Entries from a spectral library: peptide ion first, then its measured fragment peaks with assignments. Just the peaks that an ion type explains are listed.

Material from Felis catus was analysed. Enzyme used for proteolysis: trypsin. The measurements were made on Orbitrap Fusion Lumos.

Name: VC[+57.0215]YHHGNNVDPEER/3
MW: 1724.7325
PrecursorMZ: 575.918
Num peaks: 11
110.0709 152 immonium H
175.1188 78 y1
260.1061 104 b2
265.6328 132 y4 2+
304.1615 145 y2
491.7010 240 b8 2+
530.2562 999 y4
560.2302 86 b4
645.2812 189 y5
813.8376 165 y13 2+
1029.4550 87 y9
Reliability: confident